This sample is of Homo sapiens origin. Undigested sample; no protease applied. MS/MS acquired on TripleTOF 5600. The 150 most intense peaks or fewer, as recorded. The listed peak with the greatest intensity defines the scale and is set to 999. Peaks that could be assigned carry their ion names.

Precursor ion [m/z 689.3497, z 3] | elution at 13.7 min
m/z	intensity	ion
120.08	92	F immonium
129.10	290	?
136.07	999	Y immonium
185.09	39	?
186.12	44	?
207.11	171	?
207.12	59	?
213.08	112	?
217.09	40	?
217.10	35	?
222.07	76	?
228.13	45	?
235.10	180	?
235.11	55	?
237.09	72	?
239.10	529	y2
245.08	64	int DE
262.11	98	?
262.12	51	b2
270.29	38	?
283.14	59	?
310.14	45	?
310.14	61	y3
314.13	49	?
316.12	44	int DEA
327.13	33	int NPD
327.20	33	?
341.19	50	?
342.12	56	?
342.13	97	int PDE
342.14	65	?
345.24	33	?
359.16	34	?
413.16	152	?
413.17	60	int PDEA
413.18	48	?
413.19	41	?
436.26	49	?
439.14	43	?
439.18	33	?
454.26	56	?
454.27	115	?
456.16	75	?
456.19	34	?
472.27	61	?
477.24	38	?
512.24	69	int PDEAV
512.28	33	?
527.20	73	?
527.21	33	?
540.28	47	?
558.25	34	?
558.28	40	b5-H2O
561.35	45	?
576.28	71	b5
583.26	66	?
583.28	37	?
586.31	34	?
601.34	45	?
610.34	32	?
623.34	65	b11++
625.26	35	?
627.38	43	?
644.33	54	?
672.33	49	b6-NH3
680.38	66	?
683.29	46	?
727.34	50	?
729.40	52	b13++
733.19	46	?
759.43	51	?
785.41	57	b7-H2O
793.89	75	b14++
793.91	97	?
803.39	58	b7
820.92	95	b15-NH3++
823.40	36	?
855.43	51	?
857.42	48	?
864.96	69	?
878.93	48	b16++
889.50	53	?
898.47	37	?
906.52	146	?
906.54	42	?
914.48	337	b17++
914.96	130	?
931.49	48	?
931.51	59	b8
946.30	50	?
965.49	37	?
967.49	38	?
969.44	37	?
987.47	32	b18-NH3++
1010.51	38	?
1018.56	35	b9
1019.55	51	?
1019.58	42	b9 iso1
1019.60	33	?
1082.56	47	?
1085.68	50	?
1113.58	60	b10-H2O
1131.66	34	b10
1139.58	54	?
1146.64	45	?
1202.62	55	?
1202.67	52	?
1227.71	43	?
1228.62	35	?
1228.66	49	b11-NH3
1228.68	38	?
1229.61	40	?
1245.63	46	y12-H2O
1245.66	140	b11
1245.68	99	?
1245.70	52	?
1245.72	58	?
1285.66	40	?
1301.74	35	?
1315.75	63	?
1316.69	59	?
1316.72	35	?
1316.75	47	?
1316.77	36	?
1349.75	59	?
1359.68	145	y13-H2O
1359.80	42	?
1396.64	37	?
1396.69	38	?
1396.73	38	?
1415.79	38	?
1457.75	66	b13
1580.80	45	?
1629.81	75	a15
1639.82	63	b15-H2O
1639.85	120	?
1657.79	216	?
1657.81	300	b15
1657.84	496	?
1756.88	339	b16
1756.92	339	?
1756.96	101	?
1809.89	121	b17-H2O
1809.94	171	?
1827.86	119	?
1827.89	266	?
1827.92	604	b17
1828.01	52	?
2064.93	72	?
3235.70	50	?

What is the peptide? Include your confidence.
- FNGKELNKSINPDEAVAYG	99%

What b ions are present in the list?
b2, b5, b7, b8, b9, b10, b11, b13, b14, b15, b16 and b17.